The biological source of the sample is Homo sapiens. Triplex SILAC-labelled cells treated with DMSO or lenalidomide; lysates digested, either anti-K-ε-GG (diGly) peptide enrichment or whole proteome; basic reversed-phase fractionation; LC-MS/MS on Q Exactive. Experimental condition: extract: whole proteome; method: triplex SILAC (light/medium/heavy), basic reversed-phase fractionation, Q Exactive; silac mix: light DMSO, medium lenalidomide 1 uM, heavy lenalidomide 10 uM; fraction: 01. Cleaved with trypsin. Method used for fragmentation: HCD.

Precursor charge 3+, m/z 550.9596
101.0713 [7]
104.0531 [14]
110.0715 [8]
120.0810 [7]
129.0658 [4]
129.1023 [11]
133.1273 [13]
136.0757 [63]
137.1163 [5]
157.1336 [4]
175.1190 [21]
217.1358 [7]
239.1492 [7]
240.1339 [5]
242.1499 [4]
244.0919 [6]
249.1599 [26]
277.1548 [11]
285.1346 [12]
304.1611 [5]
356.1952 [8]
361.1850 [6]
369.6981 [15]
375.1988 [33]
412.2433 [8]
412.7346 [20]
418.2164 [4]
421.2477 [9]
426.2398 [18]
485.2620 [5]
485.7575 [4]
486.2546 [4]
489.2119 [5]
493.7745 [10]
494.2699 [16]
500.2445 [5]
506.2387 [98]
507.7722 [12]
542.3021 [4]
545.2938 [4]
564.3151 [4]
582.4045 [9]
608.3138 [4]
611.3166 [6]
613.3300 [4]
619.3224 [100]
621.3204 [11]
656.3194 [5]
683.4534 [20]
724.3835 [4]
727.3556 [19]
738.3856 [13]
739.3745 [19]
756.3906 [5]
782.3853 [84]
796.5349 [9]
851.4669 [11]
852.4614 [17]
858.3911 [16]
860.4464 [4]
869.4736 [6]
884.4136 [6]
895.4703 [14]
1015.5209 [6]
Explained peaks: a1 = 101.0713, imm(M) = 104.0531, b2-H2O++ = 120.0810, int(GA) = 129.0658, imm(Y) = 136.0757, y1 = 175.1190, b2-H2O = 239.1492, b2-NH3 = 240.1339, int(GAL) = 242.1499, int(QD) = 244.0919, int(LY-CO) = 249.1599, int(LY) = 277.1548, y2 = 304.1611, b7-H2O++ = 369.6981, y3 = 375.1988, b8-H2O++ = 426.2398, y4-NH3 = 489.2119, y4 = 506.2387, b9-H2O++ = 507.7722, b10-H2O++ = 564.3151, b5-NH3 = 611.3166, y5 = 619.3224, b7-H2O = 738.3856, b7-NH3 = 739.3745, y6 = 782.3853, b8-H2O = 851.4669, b8-NH3 = 852.4614, y7 = 895.4703, b9-NH3 = 1015.5209
Candidate peptides: {"QKKQDGALYLMAER": "very strong"}
Elemental formula: C71H119N21O22S
Error: +0.6 ppm
Bonds covered: 7 of 13
From protein: General transcription factor IIH subunit 1 (GTF2H1, P32780)
Residues: 17-30
Species: Homo sapiens
Precursor neutral mass: 1649.857 Da